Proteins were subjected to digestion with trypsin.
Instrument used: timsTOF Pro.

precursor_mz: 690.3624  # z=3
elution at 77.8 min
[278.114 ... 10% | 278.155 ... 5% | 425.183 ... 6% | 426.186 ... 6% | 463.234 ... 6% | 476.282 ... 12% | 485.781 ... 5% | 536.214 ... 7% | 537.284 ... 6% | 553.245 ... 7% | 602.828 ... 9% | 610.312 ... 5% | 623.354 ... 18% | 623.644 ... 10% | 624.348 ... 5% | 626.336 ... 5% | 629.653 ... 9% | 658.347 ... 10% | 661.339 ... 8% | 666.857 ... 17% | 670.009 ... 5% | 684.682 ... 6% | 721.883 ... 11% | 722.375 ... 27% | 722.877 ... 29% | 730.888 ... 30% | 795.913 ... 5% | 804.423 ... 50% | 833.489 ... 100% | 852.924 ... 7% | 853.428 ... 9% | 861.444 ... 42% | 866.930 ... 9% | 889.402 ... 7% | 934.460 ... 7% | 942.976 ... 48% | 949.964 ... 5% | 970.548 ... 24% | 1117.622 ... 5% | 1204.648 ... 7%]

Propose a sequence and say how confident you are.
ALYNFQQSFHPLFSITR [near certain, 99%]

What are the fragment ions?
278.11 = internal-YN, 425.18 = internal-YNF, 476.28 = y4, 485.78 = y8++, 553.25 = internal-YNFQ, 602.83 = y10++, 623.35 = y5, 658.35 = y11-NH3++, 666.86 = y11++, 684.68 = precursor-NH3+++, 721.88 = y12-H2O++, 722.38 = y12-NH3++, 722.88 = y12-NH3++ isotope, 730.89 = y12++, 795.91 = y13-NH3++, 804.42 = y13++, 833.49 = y7, 852.92 = y14-NH3++, 853.43 = y14-NH3++ isotope, 861.44 = y14++, 942.98 = y15++, 970.55 = y8, 1117.62 = y9, 1204.65 = y10